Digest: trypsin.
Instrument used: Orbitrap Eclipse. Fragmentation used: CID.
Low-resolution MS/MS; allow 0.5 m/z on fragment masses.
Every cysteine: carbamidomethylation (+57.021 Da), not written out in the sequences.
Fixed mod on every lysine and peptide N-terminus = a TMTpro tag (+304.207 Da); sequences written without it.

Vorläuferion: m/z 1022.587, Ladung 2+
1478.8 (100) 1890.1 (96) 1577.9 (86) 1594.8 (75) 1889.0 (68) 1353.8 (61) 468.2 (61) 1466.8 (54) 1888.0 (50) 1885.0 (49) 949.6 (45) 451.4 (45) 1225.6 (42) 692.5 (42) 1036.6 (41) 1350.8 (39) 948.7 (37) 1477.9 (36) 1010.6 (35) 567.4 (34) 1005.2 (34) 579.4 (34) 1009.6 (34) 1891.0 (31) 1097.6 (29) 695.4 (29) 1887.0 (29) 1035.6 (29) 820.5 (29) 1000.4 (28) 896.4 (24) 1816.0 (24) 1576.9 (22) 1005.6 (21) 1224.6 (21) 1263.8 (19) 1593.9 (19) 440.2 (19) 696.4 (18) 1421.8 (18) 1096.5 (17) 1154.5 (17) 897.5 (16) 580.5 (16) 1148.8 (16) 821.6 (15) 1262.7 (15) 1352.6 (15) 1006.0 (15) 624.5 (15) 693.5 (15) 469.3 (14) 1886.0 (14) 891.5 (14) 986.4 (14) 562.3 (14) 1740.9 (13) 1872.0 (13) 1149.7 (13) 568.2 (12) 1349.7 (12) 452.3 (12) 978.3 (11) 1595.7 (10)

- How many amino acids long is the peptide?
  14 residues.

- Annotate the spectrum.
  440.2 (a1), 451.4 (y1), 452.3 (y1+i), 468.2 (b1), 469.3 (b1+i), 567.4 (b2), 568.2 (b2+i), 579.4 (y2), 580.5 (y2+i), 624.5 (b3), 692.5 (y3), 693.5 (y3+i), 695.4 (b4), 820.5 (y4), 821.6 (y4+i), 891.5 (y5), 896.4 (b6), 897.5 (b6+i), 948.7 (y6), 1009.6 (b7), 1035.6 (y7), 1148.8 (y8), 1149.7 (y8+i), 1224.6 (b10), 1262.7 (y9), 1349.7 (y10), 1352.6 (b11), 1477.9 (y12), 1576.9 (y13), 1593.9 (b13)

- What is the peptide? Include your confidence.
  YVGASNLSGAQLQK - confident

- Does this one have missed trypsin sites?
  Count: 0.

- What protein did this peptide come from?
  L-fuco-beta-pyranose dehydrogenase (KY5_6304c, A0A291QIB2), residues 146 to 159.

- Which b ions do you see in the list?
  b1, b2, b3, b4, b6, b7, b10, b11 and b13.